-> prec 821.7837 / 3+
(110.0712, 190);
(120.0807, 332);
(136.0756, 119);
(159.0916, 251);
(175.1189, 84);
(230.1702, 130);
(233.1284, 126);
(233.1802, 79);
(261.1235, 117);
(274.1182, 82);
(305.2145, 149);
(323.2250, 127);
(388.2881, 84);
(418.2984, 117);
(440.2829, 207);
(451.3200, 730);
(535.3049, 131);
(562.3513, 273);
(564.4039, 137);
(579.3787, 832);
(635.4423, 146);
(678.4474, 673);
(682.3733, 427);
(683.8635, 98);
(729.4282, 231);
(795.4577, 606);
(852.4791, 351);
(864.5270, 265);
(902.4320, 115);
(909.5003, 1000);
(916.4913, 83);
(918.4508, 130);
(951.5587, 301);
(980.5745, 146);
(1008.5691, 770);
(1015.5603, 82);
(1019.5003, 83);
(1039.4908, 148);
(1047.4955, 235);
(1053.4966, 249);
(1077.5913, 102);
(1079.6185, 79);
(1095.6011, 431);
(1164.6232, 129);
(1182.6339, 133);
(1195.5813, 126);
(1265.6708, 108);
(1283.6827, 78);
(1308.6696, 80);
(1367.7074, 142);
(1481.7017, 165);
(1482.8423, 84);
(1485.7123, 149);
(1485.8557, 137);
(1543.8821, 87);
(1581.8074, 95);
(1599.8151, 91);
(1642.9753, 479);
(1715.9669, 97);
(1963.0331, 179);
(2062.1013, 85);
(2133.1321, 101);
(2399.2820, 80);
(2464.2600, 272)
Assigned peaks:
  451.3200 y1 +K[TMTpro]
  579.3787 y2 +Q
  678.4474 y3 +V
  864.5270 y4 +W
  951.5587 y5 +S
  1079.6185 y6 +Q
  535.3049 b2 +[TMTpro]-TE
  682.3733 b3 +F
  795.4577 b4 +I
  852.4791 b5 +G
  909.5003 b6 +G
  1008.5691 b7 +V
  1095.6011 b8 +S
  1182.6339 b9 +S
  1283.6827 b10 +T
  1599.8151 b13 +TQS
  562.3513 y2-NH3
  1077.5913 b8-H2O
  1164.6232 b9-H2O
  1265.6708 b10-H2O
  1581.8074 b13-H2O
  980.5745 a7
  274.1182 internal-SW
  120.0807 imm F
  159.0916 imm W
  305.2145 whole tag
Peptide: [TMTpro]-TEFIGGVSSTTQSWVQK[TMTpro], 99%
Modified residues: a TMTpro tag on the N-terminus and a TMTpro tag on K17
Elemental formula: C98[13C]14H177N23[15N]4O34
Calculated mass: 2462.3302 Da
Intensity explained: 61%
Termini: one end was not made by the enzyme
Order not shown by the fragments: T1-E2

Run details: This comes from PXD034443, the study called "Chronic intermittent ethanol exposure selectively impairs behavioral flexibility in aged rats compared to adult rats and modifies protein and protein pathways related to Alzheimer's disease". Species of origin: Rattus norvegicus. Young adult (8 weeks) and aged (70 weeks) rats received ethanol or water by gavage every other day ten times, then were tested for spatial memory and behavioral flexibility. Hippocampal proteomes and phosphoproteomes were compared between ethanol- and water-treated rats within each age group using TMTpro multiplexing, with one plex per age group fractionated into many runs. Experimental condition: material: hippocampus; time: aged (70 weeks old at start); tmt mix: ethanol gavage and water gavage rats; fraction: 11. Digestion: trypsin. Instrument of acquisition: Q Exactive HF.